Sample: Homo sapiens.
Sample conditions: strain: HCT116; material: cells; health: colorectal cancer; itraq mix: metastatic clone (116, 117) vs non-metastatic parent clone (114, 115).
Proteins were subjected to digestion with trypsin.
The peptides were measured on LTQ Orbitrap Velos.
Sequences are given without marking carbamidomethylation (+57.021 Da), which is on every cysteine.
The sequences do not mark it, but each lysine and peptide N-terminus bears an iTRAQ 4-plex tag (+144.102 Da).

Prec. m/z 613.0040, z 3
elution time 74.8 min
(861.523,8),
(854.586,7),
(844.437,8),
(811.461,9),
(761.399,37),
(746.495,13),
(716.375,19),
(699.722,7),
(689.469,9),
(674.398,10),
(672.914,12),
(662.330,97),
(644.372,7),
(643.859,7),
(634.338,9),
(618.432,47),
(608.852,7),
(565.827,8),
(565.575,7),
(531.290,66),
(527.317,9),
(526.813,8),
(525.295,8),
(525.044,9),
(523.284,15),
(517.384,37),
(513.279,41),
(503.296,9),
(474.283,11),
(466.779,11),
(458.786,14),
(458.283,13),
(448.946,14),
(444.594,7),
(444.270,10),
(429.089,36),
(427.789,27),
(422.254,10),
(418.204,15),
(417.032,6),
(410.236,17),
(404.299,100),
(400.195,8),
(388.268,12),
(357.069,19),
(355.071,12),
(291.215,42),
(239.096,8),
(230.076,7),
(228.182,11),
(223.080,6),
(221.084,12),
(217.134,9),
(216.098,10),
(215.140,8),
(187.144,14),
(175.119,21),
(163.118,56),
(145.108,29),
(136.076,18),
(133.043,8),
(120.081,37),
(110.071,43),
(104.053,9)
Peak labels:
- y1, 291.215
- y2, 404.299
- y3, 517.384
- y4, 618.432
- y5, 689.469
- y6, 746.495
- y7, 861.523
- b3, 418.204
- b4, 531.290
- b5, 662.330
- b6, 761.399
- y7-18^2, 422.254
- b3-18, 400.195
- b4-18, 513.279
- b7-18, 844.437
- a4, 503.296
- a5, 634.338
- int. TI-28, 187.144
- int. TI, 215.140
- int. TN, 216.098
- int. ND, 230.076
- Imm-M, 104.053
Candidate sequences:
  DASLMVTNDGATILK (prob. 99%)
Calculated mass: 1835.9906 Da
Error: -0.3 ppm
Cleavages seen: 11 of 14
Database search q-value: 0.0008
Organism: Homo sapiens
Neutral mass: 1835.990 Da
Stretches of unproven order: D1-S3, T7-N8